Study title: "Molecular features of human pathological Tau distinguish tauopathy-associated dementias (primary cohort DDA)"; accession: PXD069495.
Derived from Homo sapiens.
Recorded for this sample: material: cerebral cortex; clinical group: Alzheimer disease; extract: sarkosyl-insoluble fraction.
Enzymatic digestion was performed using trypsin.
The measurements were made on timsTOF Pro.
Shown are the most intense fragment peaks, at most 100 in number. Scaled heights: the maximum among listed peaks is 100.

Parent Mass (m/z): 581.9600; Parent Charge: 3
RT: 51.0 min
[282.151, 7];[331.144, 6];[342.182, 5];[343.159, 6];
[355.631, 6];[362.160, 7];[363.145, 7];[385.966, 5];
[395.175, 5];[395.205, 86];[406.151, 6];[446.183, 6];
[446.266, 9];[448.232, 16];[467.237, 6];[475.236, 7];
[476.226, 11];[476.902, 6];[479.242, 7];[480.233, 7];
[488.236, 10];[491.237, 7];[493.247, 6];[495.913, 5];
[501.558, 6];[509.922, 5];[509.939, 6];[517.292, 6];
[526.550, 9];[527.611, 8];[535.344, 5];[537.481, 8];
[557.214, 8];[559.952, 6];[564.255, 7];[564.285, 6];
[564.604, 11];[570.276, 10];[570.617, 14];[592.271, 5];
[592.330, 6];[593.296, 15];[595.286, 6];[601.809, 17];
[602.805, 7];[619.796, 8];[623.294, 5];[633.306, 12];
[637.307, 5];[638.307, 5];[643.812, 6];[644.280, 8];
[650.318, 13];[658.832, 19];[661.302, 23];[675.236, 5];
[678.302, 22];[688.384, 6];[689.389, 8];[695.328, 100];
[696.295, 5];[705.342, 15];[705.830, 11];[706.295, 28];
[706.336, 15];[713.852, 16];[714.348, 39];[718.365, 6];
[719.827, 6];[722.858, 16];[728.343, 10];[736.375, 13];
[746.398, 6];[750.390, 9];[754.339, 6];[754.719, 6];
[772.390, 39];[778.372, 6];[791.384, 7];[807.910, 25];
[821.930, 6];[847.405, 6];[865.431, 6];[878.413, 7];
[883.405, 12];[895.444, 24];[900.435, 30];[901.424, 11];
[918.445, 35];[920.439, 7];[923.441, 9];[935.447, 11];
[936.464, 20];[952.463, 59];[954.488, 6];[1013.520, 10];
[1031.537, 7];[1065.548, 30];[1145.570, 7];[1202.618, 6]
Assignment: EAVQNHIGSLNWGYR
Reliability: 0.99
Not ruled out: none
Monoisotopic mass: 1742.8489 Da
Error: +5.3 ppm
Backbone bonds with an ion: 11 of 14
Assignments: y3 (395.205), y7^2 (448.232), y4-NH3 (564.255), y10-NH3^2 (593.296), y10^2 (601.809), y11-NH3^2 (650.318), y11^2 (658.832), b6-H2O (661.302), y5-NH3 (678.302), y5 (695.328), y12-H2O^2 (713.852), y12-NH3^2 (714.348), y12^2 (722.858), y13^2 (772.390), y6-NH3 (791.384), y14^2 (807.910), y7-NH3 (878.413), y7 (895.444), b9-H2O (918.445), y8-NH3 (935.447), b9 (936.464), y8 (952.463), b10-H2O (1031.537), y9 (1065.548), b11-H2O (1145.570), y10 (1202.618)